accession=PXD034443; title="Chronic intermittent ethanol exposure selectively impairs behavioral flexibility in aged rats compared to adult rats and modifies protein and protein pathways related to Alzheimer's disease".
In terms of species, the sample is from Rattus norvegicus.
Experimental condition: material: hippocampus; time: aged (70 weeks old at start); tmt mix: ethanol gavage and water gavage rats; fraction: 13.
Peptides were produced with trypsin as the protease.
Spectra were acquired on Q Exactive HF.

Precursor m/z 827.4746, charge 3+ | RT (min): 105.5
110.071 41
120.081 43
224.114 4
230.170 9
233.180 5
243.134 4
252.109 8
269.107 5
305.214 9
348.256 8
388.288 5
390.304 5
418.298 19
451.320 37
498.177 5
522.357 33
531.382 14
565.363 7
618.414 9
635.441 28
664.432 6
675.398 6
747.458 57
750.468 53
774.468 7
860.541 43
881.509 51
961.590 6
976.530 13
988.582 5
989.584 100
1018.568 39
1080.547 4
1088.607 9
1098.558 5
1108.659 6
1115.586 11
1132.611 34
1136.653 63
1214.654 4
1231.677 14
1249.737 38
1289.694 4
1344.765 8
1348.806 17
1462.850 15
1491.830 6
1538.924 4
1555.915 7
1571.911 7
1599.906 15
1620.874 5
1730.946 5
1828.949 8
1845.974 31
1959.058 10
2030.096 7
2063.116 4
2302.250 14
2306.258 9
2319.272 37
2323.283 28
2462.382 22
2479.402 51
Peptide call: [TMTpro]-LLSEIEFLVNHMDLAK[TMTpro] (99%)
Modifications: a TMTpro tag on the N-terminus and a TMTpro tag on K16
Chemical formula: C101[13C]14H188N22[15N]4O31S
Theoretical neutral mass: 2479.4006 Da
Bonds covered: 15 of 15
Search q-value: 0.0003
Precursor neutral mass: 2479.402 Da
Fragment annotation:
451.320	y1
522.357	y2
635.441	y3
750.468	y4
881.509	y5
1018.568	y6
1132.611	y7
1231.677	y8
1344.765	y9
1491.830	y10
1620.874	y11
2063.116	y15
418.298	b1
531.382	b2
618.414	b3
747.458	b4
860.541	b5
989.584	b6
1136.653	b7
1249.737	b8
1348.806	b9
1462.850	b10
1599.906	b11
1730.946	b12
1845.974	b13
1959.058	b14
2030.096	b15
1115.586	y7-NH3
1214.654	y8-NH3
1828.949	b13-NH3
390.304	a1
961.590	a6
1108.659	a7
1571.911	a11
224.114	internal NH-CO
243.134	internal EI
252.109	internal NH
269.107	internal HM
498.177	internal NHMD
110.071	immonium H
120.081	immonium F
305.214	intact tag